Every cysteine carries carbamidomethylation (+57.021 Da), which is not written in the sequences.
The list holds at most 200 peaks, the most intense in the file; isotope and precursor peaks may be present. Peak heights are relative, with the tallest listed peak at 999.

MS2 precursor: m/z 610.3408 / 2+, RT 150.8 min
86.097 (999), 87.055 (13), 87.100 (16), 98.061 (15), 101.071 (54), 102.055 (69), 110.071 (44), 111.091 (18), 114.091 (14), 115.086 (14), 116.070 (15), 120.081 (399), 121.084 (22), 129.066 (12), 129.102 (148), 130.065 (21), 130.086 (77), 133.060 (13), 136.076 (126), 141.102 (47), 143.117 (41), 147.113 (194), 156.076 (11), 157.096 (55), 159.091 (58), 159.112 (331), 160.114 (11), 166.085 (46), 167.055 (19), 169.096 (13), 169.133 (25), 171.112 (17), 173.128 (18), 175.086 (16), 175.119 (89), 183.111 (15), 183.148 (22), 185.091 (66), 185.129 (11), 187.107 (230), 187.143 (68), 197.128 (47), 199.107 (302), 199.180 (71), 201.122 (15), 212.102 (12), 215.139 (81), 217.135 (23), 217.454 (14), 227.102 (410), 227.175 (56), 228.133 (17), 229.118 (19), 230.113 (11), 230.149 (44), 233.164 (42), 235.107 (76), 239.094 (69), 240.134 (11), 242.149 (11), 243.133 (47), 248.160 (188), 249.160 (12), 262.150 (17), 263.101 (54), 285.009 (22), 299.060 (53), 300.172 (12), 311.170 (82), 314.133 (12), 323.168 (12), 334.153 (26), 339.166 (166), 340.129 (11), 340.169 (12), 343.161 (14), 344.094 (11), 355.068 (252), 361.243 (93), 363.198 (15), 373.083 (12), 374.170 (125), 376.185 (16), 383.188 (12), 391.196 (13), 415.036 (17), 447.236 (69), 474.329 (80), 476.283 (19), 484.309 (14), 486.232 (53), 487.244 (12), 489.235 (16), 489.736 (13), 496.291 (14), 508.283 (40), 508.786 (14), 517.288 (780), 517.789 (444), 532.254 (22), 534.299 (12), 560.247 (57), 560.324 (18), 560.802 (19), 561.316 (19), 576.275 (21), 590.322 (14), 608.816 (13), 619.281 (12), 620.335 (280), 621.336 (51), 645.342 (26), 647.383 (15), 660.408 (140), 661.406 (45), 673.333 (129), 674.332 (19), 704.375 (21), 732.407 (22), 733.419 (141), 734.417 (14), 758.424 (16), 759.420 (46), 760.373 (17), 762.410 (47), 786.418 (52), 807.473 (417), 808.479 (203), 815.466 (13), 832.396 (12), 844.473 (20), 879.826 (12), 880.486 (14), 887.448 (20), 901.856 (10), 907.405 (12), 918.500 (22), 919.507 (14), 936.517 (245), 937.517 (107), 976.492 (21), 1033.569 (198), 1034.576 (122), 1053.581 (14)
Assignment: VSPEFWLLTK (confidence 0.99)
PTMs: none
Chemical formula: C60H90N12O15
Monoisotopic mass: 1218.6649 Da
Matched intensity: 71%
Protein match: Retinoic acid-induced protein 3 (GPRC5A, Q8NFJ5)
Position in protein: 261-270
Organism: Homo sapiens
Measured neutral mass: 1218.667 Da
Order taken from the database: none
Peak labels:
m/z 86.097: imm. L/I
m/z 517.288: y8++
m/z 517.789: y8++ isotope
m/z 807.473: y6
m/z 227.102: internal PE
m/z 120.081: imm. F
m/z 159.112: a2
m/z 199.107: internal PE-CO
m/z 936.517: y7
m/z 187.107: b2
m/z 808.479: y6 isotope
m/z 1033.569: y8
m/z 147.113: y1
m/z 248.160: y2
m/z 129.102: y1-H2O
m/z 660.408: y5
m/z 673.333: internal PEFWL
m/z 374.170: internal PEF
m/z 1034.576: y8 isotope
m/z 937.517: y7 isotope
m/z 361.243: y3
m/z 215.139: internal LT
m/z 474.329: y4
m/z 130.086: y1-NH3
m/z 199.180: internal LL-CO
m/z 447.236: internal FWL
m/z 102.055: imm. E
m/z 187.143: internal LT-CO
m/z 185.091: internal SP
m/z 159.091: imm. W
m/z 560.247: internal PEFW
m/z 227.175: internal LL
m/z 157.096: internal SP-CO
m/z 786.418: internal PEFWLL
m/z 197.128: internal LT-H2O
m/z 661.406: y5 isotope
m/z 230.149: y2-H2O
m/z 508.283: y8-H2O++
m/z 334.153: internal FW
m/z 918.500: y7-H2O
m/z 121.084: imm. F isotope
m/z 560.802: y9++
m/z 674.332: internal PEFWL isotope
m/z 560.324: internal FWLL
m/z 87.100: imm. L/I isotope
m/z 508.786: y8-H2O++ isotope
m/z 919.507: y7-H2O isotope
m/z 169.096: b2-H2O
m/z 300.172: internal WL
m/z 314.133: internal SPE
m/z 160.114: a2 isotope

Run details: Taxonomy: Homo sapiens. Experimental condition: material: cultured cells; medium: RPMI 1640 with 10% fetal calf serum. The data were collected using HCD fragmentation.